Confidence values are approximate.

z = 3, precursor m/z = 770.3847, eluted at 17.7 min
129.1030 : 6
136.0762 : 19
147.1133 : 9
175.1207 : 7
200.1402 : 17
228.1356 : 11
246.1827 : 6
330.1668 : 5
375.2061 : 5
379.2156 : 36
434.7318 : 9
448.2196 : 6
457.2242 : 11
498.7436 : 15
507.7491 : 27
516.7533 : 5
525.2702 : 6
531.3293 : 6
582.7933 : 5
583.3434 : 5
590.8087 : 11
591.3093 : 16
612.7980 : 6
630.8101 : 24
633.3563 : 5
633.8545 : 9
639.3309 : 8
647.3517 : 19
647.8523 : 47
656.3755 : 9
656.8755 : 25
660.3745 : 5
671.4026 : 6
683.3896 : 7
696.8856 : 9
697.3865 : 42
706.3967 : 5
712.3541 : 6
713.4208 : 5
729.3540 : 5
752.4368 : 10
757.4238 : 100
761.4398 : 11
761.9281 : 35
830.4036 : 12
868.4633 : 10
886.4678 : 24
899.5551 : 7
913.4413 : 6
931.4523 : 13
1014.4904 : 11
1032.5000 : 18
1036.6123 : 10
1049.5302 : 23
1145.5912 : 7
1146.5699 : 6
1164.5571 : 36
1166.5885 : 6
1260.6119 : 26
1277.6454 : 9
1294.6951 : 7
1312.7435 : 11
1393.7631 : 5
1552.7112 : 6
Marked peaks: {"y6": 757.4238, "y9": 1164.5571, "y6++": 379.2156, "b10-H2O++": 507.7491, "b12": 1260.6119, "y7": 886.4678, "b12++": 630.8101, "y8": 1049.5302, "immonium Y": 136.0762, "b10": 1032.5000, "b9": 931.4523, "b8": 830.4036, "b10-H2O": 1014.4904, "b9-H2O++": 457.2242, "y7-H2O": 868.4633, "y7-H2O++": 434.7318, "y10": 1277.6454, "y10++": 639.3309, "y1": 175.1207, "b11": 1145.5912, "b14": 1552.7112, "y4": 531.3293, "y8++": 525.2702, "b9-H2O": 913.4413, "y5": 660.3745, "internal TLD": 330.1668, "b10++": 516.7533, "b7": 729.3540}
Best match: LGRSEEGTTTLDYEPEEVKR, 0.99
Mods: none
Precursor mass error: +6.1 ppm
Bonds covered: 11 of 19
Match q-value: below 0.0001
Protein's organism: Nitratidesulfovibrio vulgaris
Neutral mass: 2308.132 Da

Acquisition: Species listed for the study: Nitratidesulfovibrio vulgaris str. Hildenborough and Methanococcus maripaludis S2. Sample conditions: material: whole cells; medium: CCMA medium, anaerobic, 37 °C; time: stationary phase. The enzyme used for digestion was trypsin. Measured on Orbitrap Exploris 480 (HCD).